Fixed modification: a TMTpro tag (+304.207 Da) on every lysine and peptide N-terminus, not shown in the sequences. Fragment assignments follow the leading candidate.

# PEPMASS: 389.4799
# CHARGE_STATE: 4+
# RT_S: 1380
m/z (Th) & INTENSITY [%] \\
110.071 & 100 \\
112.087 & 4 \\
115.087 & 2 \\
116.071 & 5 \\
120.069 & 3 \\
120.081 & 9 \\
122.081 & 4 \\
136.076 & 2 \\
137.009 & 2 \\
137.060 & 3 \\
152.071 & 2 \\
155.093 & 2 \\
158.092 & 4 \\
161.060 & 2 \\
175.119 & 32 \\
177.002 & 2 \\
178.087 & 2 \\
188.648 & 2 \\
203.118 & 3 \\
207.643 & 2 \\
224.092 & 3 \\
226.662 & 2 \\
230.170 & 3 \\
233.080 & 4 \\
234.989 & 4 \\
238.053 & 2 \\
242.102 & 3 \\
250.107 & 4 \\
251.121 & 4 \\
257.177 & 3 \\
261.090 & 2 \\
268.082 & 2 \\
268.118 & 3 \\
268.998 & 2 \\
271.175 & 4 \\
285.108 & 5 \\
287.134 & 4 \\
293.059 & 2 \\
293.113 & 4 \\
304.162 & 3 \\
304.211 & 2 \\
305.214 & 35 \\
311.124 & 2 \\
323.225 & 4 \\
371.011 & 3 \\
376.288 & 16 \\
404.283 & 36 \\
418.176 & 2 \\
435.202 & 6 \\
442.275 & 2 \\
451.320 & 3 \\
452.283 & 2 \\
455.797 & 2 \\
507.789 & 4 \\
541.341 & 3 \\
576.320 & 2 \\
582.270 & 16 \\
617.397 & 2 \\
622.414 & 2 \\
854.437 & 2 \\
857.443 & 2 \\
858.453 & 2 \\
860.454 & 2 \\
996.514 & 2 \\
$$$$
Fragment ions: 175.119 y1+ +R, 304.162 y2+ +E, 435.202 y3+ +M, 582.270 y4+ +F, 507.789 y5++ +K, 576.320 y6++ +H, 404.283 b1+ +V, 541.341 b2+ +H, 271.175 b2++, 158.092 y1-NH3+, 287.134 y2-NH3+, 418.176 y3-NH3+, 376.288 a1+, 261.090 internal ME, 110.071 imm H, 112.087 imm R-NH3, 120.081 imm F, 305.214 tag ion
What it could be: {"VHKFMER": "99%"}
PTMs: only the fixed ones
Formula: C58[13C]14H117N15[15N]4O16S
Calculated mass: 1553.8997 Da
Precursor mass error: -5.9 ppm
Intensity explained: 70%
Cleavages seen: 6 of 6
From protein: Methylmalonyl-CoA mutase, mitochondrial (MMUT, P22033)
Position in protein: 604-610
Neutral mass: 1553.890 Da

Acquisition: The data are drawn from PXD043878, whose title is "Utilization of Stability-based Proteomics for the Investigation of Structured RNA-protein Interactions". Derived from Homo sapiens. Sample details: strain: LNCaP; material: nuclear lysate. The digest was prepared with trypsin. Instrument and fragmentation method: Orbitrap Exploris 480, HCD.